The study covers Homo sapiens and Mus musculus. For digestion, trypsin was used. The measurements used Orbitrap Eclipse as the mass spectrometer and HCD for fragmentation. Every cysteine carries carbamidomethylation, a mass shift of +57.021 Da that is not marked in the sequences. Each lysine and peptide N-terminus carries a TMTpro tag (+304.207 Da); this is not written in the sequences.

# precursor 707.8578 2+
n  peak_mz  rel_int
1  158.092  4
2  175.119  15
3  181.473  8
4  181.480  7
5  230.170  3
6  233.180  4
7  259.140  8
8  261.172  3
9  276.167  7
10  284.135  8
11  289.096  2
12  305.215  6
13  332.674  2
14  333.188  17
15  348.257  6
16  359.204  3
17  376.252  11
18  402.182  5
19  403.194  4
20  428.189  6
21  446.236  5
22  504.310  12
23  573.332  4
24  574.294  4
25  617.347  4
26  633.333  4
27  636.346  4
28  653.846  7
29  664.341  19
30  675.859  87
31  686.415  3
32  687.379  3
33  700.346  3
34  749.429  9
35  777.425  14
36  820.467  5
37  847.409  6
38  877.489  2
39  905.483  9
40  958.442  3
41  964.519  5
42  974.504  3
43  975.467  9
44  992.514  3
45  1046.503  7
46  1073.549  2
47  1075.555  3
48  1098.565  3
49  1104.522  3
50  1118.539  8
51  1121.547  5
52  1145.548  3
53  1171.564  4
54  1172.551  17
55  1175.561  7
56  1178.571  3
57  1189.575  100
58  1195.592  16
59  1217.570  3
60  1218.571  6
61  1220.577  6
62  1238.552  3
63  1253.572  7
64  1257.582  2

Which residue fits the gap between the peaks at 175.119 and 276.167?
The difference is 101.048, which corresponds to threonine (T), residue mass 101.048.

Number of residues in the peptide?
The peptide is 9 residues long.

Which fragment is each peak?
* 175.119 = y1 +R
* 276.167 = y2 +T
* 376.252 = b1 +A
* 504.310 = b2 +Q
* 664.341 = b3 +C
* 777.425 = b4 +I
* 905.483 = b5 +Q
* 992.514 = b6 +S
* 158.092 = y1-NH3
* 259.140 = y2-NH3
* 359.204 = y3-CH4SO
* 446.236 = y4-CH4SO
* 574.294 = y5-CH4SO
* 687.379 = y6-CH4SO
* 847.409 = y7-CH4SO
* 975.467 = y8-CH4SO
* 974.504 = b6-H2O
* 1075.555 = b7-CH4SO
* 1121.547 = b7-H2O
* 348.257 = a1
* 636.346 = a3
* 749.429 = a4
* 877.489 = a5
* 964.519 = a6
* 675.859 = prec-CH4SO^2
* 402.182 = int(QCI)
* 305.215 = intact tag

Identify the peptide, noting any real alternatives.
  AQCIQSM[Oxidation]TR, 99%